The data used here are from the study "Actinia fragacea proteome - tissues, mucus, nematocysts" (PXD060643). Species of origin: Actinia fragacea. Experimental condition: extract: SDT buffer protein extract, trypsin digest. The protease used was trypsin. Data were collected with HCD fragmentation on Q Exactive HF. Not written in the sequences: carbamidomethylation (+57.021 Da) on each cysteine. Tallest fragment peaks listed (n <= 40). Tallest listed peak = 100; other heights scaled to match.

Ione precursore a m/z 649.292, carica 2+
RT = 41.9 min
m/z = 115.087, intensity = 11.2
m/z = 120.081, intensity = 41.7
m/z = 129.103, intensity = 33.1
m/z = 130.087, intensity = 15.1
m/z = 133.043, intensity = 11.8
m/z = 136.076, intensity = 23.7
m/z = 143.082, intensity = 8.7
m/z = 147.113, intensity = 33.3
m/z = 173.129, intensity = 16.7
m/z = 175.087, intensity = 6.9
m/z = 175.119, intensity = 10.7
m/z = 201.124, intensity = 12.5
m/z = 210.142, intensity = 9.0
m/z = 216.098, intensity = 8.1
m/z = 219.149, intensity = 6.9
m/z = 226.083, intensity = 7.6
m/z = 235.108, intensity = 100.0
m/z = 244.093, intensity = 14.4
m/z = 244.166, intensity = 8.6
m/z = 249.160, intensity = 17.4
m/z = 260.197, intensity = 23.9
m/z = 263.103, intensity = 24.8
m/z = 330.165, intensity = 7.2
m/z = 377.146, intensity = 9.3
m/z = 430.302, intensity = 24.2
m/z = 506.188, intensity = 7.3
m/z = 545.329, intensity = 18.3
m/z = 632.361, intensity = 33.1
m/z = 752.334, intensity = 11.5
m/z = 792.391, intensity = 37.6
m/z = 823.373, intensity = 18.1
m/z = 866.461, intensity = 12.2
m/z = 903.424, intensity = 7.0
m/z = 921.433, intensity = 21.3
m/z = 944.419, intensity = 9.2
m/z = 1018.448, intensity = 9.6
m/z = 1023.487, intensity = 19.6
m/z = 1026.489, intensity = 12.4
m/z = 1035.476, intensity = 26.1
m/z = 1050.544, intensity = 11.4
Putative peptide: DFNECSN(deam)GILK
Estimated confidence: 99%
Chemical formula: C54H84N14O21S
Bond coverage: 8 of 10
From protein: Uncharacterized protein LOC116306668 (LOC116306668, A0A6P8IYL8)
Precursor neutral mass: 1296.569 Da
Order taken from the database: D1-F2, G8-I9
Explained peaks: 147.113: y1; 260.197: y2; 430.302: y4; 545.329: y5; 632.361: y6; 792.391: y7; 921.433: y8; 1035.476: y9; 263.103: b2; 377.146: b3; 506.188: b4; 129.103: y1-H2O; 130.087: y1-NH3; 903.424: y8-H2O; 1018.448: y9-NH3; 235.108: a2; 216.098: internal-NE-CO; 226.083: internal-NE-H2O; 244.093: internal-NE; 120.081: imm(F); 133.043: imm(C(cam))